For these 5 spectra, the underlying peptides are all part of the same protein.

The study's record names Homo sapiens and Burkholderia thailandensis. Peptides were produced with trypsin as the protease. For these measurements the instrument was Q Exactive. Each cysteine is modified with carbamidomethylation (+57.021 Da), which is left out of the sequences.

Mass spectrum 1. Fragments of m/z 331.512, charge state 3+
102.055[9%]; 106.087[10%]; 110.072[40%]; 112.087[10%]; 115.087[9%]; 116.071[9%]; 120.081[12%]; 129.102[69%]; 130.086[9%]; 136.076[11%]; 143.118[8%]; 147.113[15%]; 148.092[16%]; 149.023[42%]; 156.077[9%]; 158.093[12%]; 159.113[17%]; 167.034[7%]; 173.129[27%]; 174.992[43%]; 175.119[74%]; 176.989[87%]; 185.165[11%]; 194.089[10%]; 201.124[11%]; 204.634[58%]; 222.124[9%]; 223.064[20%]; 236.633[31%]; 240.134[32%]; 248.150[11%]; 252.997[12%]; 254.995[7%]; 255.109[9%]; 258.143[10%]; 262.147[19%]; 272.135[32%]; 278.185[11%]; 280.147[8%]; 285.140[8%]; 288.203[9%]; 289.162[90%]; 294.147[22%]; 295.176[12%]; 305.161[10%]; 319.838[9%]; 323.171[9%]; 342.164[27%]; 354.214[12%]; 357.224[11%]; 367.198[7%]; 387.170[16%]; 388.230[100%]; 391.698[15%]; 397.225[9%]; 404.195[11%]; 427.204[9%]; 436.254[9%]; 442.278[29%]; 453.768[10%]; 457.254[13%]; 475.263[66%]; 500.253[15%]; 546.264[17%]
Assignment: EKM(ox)ISVNR
Probability: 0.99
Ion assignments: y1 175.119, y2 289.162, y3 388.230, y4 475.263, b2 258.143, y1-NH3 158.093, y2-NH3 272.135, y4-H2O 457.254, b2-H2O 240.134, b3-H2O 387.170, b3-H2O 2+ 194.089, b4-H2O 500.253, b5-H2O 2+ 294.147, a1 102.055, R-NH3 immonium 112.087

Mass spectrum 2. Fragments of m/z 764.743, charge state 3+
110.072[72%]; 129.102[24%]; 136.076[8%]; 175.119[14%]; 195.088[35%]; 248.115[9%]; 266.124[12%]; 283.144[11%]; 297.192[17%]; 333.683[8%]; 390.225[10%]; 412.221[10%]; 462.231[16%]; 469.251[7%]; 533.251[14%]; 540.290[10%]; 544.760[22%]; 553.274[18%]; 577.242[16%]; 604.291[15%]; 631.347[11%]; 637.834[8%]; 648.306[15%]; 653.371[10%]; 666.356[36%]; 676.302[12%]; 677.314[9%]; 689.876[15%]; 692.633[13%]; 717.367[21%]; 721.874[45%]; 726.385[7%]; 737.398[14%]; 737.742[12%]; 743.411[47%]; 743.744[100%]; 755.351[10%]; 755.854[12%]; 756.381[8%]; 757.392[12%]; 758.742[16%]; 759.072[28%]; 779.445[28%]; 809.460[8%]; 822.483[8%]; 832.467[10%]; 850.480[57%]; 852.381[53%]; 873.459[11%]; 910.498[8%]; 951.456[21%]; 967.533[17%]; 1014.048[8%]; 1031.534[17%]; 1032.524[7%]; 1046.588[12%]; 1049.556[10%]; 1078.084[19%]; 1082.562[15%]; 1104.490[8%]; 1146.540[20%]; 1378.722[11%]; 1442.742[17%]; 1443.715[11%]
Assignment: HGASTVLLAPAKDGTGVIAGGPM(ox)R
Probability: 0.99
Ion assignments: y1 175.119, y5 533.251, y6 604.291, y7 717.367, y9 873.459, y11 1031.534, y12 1146.540, y13 2+ 637.834, y15 1442.742, y15 2+ 721.874, y16 2+ 757.392, y21 2+ 1014.048, y22 2+ 1049.556, y23 2+ 1078.084, b2 195.088, b3 266.124, b6 553.274, b7 666.356, b7 2+ 333.683, b8 779.445, b8 2+ 390.225, b9 850.480, b13 2+ 631.347, y5-CH4SO 469.251, y6-CH4SO 540.290, y7-CH4SO 653.371, y9-CH4SO 809.460, y11-CH4SO 967.533, y12-CH4SO 1082.562, y15-CH4SO 2+ 689.876, b3-H2O 248.115, b9-H2O 832.467, a9 822.483, parent-CH4SO 3+ 743.411, parent-H2O 3+ 758.742, parent-NH3 3+ 759.072, int. PAK 297.192, int. PAKD 412.221, H immonium 110.072, parent-CH4SO 3+ iso1 743.744

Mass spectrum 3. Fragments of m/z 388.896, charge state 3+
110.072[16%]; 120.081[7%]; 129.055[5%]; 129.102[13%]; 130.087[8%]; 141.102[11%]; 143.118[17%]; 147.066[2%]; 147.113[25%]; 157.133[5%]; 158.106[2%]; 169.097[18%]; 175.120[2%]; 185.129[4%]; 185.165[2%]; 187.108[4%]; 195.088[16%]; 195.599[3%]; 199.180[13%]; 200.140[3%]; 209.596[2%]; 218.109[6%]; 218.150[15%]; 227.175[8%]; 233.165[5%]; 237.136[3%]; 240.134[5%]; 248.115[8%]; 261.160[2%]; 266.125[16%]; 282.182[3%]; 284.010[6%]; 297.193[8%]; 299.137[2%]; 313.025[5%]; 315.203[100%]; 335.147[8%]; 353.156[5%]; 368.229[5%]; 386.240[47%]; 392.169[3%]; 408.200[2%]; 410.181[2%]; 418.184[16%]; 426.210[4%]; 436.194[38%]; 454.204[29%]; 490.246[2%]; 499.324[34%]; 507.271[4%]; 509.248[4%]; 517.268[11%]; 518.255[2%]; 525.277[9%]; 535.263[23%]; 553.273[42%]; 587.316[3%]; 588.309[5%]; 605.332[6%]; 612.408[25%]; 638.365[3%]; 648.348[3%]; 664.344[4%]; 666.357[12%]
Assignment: HGASTVLLAPAK
Probability: 0.99
Ion assignments: y1 147.113, y2 218.150, y3 315.203, y3 2+ 158.106, y4 386.240, y5 499.324, y6 612.408, b2 195.088, b3 266.125, b4 353.156, b5 454.204, b6 553.273, b7 666.357, y1-H2O 129.102, y1-NH3 130.087, y2-H2O 200.140, y3-H2O 297.193, y4-H2O 368.229, b3-H2O 248.115, b4-H2O 335.147, b5-H2O 436.194, b6-H2O 535.263, b7-H2O 648.348, a5 426.210, a6 525.277, a7 638.365, int. AP-CO 141.102, int. LA-CO 157.133, int. AP 169.097, int. LA 185.129, int. LL-CO 199.180, int. LL 227.175, int. APA 240.134, int. LAP 282.182, H immonium 110.072

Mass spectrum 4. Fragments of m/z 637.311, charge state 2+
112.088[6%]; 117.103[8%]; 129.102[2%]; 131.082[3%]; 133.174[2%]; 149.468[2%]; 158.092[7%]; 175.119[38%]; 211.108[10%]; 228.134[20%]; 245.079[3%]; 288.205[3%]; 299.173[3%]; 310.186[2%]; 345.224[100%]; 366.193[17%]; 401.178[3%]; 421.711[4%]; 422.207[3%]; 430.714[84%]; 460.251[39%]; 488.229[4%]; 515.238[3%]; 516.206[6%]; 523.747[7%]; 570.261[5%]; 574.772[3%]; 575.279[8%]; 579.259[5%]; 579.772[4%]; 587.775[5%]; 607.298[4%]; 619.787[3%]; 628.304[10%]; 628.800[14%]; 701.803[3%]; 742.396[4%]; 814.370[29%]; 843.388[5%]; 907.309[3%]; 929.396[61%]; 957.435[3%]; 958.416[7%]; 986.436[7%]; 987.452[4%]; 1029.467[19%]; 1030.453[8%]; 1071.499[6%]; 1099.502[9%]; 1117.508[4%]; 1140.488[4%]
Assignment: VQADERDDGLR
Probability: 0.99
Ion assignments: y1 175.119, y2 288.205, y3 345.224, y4 460.251, y5 575.279, y6 2+ 366.193, y7 2+ 430.714, y8 2+ 488.229, y9 2+ 523.747, y10 2+ 587.775, b2 228.134, b3 299.173, b7 814.370, b8 929.396, b10 1099.502, y1-NH3 158.092, y7-NH3 843.388, y7-H2O 2+ 421.711, y8-H2O 957.435, y8-NH3 958.416, y9-NH3 1029.467, y9-NH3 2+ 515.238, y10-NH3 2+ 579.259, b2-NH3 211.108, parent-H2O 2+ 628.304, parent-NH3 2+ 628.800, int. DE 245.079, int. DER 401.178, int. DERD 516.206, R-NH3 immonium 112.088

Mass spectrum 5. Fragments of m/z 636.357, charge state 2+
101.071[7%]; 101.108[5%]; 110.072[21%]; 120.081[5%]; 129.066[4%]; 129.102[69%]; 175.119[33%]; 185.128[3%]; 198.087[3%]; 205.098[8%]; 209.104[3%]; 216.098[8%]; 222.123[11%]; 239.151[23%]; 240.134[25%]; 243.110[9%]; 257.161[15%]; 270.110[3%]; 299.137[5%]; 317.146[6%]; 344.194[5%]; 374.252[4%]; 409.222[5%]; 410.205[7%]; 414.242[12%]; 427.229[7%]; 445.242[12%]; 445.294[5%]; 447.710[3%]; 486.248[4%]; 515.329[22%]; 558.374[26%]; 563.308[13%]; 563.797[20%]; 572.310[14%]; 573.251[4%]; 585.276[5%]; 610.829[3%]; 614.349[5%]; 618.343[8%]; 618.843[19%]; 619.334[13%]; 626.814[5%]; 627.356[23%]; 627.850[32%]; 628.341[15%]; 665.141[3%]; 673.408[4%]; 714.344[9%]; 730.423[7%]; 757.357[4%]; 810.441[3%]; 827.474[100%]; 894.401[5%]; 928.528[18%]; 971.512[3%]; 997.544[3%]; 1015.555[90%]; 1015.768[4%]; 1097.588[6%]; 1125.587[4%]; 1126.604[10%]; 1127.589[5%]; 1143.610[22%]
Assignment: KQSTPGDIAAKR
Probability: 0.99
Ion assignments: y1 175.119, y3 374.252, y4 445.294, y5 558.374, y6 673.408, y7 730.423, y8 827.474, y8 2+ 414.242, y9 928.528, y10 1015.555, y11 1143.610, y11 2+ 572.310, b2 257.161, b3 344.194, b4 445.242, b7 714.344, b11 1097.588, y8-NH3 810.441, y10-H2O 997.544, y11-NH3 1126.604, y11-H2O 2+ 563.308, y11-NH3 2+ 563.797, b2-H2O 239.151, b2-NH3 240.134, b4-H2O 427.229, a1 101.108, parent-H2O 2+ 627.356, parent-NH3 2+ 627.850, int. IA 185.128, int. QS-H2O 198.087, int. QS 216.098, int. PGD 270.110, int. QST-H2O 299.137, int. QST 317.146, Q immonium 101.071

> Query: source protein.
Small ribosomal subunit protein uS5 (rpsE, Q2SU44, Burkholderia thailandensis).

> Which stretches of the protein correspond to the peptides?
VQADERDDGLR (8-18), EKMISVNR (19-26), HGASTVLLAPAK (95-106), HGASTVLLAPAKDGTGVIAGGPMR (95-118), KQSTPGDIAAKR (152-163).

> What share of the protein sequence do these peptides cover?
32% of the protein: 55 of 172 residues.